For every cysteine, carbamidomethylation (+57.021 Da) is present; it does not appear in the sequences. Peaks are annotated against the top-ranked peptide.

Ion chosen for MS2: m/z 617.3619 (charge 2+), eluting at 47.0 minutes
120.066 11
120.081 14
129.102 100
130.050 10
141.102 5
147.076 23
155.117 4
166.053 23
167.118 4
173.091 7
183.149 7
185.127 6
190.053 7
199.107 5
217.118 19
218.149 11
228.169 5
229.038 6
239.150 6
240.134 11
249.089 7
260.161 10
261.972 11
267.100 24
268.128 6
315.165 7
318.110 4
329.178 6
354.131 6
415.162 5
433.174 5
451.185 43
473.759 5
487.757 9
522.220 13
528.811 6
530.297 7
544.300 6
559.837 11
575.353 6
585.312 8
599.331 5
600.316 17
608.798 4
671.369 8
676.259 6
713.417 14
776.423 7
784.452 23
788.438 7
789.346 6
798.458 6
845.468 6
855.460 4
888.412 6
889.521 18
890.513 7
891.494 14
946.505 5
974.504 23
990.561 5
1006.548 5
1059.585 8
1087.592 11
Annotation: y2 (217.118) | y9 (1006.548) | b2 (228.169) | b5 (575.353) | b7 (776.423) | b8 (889.521) | b10^2+ (559.837) | y2-H2O (199.107) | immonium F (120.081)
Candidates, best first:
- KVFTVSNIKTP: 90%
PTMs: none | Matched intensity: 13% | Bond coverage: 6 of 10 | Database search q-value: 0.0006 | From protein: Synaptic vesicle glycoprotein 2B (SV2B, Q7L1I2) | Protein positions: 333-343 | Organism: Homo sapiens | Order not shown by the fragments: K1-V2, F3-V5, S6-N7

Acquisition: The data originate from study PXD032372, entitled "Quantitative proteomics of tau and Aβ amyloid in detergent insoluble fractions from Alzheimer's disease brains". In terms of species, the sample is from Homo sapiens. Recorded for this sample: material: frontal cortex; clinical group: Alzheimer's disease. The digesting enzyme was Lys-N. MS/MS on Orbitrap Eclipse, fragmentation by HCD.